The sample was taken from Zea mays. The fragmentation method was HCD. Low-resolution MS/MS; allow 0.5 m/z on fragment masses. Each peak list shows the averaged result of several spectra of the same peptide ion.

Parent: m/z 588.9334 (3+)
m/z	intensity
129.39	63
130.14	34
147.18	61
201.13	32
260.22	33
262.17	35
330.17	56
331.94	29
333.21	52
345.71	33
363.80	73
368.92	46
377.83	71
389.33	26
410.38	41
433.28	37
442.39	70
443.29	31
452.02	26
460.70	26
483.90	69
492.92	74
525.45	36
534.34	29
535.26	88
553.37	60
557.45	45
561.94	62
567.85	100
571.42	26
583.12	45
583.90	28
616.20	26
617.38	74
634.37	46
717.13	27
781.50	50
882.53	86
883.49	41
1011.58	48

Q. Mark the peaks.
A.
m/z 147.18: y1
m/z 262.17: y2
m/z 333.21: y3
m/z 535.26: y5
m/z 634.37: y6
m/z 781.50: y7
m/z 882.53: y8
m/z 1011.58: y9
m/z 433.28: b3
m/z 617.38: b5
m/z 492.92: b8++
m/z 616.20: b10++
m/z 717.13: b12++
m/z 583.12: p-H2O+++

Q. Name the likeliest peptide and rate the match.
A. RM(+15.99)EPSHETFVSDADK
Est. probability: 99%